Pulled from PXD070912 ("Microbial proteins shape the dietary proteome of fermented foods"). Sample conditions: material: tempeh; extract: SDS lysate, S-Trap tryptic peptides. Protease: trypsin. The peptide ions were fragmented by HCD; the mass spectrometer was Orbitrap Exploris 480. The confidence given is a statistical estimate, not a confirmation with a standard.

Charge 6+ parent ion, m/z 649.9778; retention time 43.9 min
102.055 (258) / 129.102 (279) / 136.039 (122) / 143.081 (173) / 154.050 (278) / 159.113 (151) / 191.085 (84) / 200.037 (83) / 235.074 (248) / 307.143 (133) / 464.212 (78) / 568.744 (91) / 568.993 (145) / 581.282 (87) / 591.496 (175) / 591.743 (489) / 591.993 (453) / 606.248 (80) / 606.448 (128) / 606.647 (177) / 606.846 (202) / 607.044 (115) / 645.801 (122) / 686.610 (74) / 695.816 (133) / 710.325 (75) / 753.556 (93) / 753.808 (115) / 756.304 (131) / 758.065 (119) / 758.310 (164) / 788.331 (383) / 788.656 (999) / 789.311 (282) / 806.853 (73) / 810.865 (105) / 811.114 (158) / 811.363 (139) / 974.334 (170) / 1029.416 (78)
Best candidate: GGLSVIKPPTDEQQQRPQEEEEEEEDEKPQCKGK
Estimated probability: 0.60
Also possible: n/a
Assignments: 102.055: imm E | 129.102: y(1)-H2O | 581.282: y(10) 2+ | 645.801: y(11) 2+ | 710.325: y(12) 2+